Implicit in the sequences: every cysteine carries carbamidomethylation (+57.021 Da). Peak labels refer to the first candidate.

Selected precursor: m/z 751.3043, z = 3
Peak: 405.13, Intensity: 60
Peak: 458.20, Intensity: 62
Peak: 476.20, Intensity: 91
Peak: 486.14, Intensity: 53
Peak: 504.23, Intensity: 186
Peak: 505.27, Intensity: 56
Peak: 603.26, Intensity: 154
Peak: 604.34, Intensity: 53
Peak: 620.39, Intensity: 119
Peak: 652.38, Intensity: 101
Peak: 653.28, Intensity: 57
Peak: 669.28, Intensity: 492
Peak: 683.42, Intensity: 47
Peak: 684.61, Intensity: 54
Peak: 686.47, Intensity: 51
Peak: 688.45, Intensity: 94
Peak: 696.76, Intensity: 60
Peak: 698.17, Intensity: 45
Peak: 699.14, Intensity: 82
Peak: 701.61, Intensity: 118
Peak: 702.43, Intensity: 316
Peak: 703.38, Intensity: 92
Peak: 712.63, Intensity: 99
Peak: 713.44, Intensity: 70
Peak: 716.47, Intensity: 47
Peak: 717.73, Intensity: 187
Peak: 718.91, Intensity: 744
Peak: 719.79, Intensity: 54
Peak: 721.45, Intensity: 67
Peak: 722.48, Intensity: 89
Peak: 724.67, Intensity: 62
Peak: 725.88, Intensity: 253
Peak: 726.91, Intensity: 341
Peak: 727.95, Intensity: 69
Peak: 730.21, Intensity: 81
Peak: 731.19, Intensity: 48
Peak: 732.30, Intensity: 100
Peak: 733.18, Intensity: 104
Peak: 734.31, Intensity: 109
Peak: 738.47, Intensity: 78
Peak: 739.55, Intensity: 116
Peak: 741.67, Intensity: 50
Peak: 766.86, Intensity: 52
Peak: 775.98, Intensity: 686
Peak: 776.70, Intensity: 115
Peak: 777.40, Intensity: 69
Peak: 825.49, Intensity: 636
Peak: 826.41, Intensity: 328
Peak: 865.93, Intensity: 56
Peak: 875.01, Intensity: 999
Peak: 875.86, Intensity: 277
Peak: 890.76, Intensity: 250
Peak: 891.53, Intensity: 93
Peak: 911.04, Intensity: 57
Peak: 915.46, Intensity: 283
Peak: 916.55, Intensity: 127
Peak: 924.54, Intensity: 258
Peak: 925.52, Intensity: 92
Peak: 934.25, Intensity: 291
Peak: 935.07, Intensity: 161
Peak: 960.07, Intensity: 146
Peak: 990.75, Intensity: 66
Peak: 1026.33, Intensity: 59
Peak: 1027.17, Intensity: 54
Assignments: b4 = 405.13 | a5 = 476.20 | b5-H2O = 486.14 | b5 = 504.23 | b6 = 603.26 | b6 isotope = 604.34 | y12-H3PO4 2+ or y11 2+ = 620.39 | y12 2+ = 669.28 | b15-H3PO4 2+ = 684.61 | y13-H3PO4 2+ = 698.17 | b7 or y20 3+ = 702.43 | parent-H3PO4 3+ = 718.91 | y14-H3PO4 2+ = 726.91 | b15 2+ = 733.18 | y14 2+ = 775.98 | y15 2+ or b17-H3PO4 2+ = 825.49 | y16 2+ = 875.01 | y18-H3PO4 2+ = 911.04 | b9 = 915.46 | b9 isotope = 916.55 | y17 2+ = 924.54 | y18 2+ = 960.07
Proposed sequence: FGEAVVVGRPGS[+79.9663]GDGDS[+79.9663]DQSR [0.55] / FGEAVVVGRPGSGDGDS[+79.9663]DQS[+79.9663]R [0.20] / FGEAVVVGRPGS[+79.9663]GDGDSDQS[+79.9663]R [0.20]
Protein match: Voltage-dependent R-type calcium channel subunit alpha-1E (Cacna1e, Q61290)
Organism: Mus musculus

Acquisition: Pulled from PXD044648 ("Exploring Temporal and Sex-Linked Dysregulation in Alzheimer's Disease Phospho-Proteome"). Sampled organism(s): Mus musculus. Proteins were cut into peptides with trypsin. Spectra from LTQ Orbitrap Elite, fragmentation method CID. MS2 resolution: low (0.5 m/z tolerance).